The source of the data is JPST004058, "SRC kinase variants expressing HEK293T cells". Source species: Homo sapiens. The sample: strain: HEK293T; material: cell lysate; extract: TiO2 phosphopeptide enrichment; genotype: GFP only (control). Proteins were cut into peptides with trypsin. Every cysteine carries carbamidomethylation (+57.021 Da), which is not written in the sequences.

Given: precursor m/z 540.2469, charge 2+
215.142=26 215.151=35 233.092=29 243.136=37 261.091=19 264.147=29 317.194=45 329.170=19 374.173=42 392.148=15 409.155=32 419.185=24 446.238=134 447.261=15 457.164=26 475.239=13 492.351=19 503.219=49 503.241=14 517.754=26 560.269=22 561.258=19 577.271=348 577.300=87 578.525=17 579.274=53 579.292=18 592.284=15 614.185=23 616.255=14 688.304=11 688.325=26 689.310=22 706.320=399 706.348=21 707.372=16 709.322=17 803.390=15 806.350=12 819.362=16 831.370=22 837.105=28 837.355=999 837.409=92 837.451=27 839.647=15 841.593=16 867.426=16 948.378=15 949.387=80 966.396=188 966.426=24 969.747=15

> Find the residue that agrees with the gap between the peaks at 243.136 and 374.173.
Observed 131.037, residue mass 131.040, matched to methionine (M).

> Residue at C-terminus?
Residue: arginine (R).

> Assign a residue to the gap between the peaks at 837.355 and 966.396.
The match is glutamate (E): gap 129.041, residue mass 129.043.

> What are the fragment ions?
{"y3": 317.194, "y4": 446.238, "y5": 577.271, "y6": 706.320, "y7": 837.355, "y7²⁺": 419.185, "y8": 966.396, "b2": 243.136, "b3": 374.173, "b4": 503.219, "y6-H2O": 688.304, "y7-H2O": 819.362, "y8-H2O": 948.378, "y8-NH3": 949.387, "b5-H2O": 616.255, "a2": 215.142, "internal EM": 261.091}

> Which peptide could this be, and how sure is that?
  LEMEMEAAR, 99%

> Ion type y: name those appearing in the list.
y3, y4, y5, y6, y7 and y8.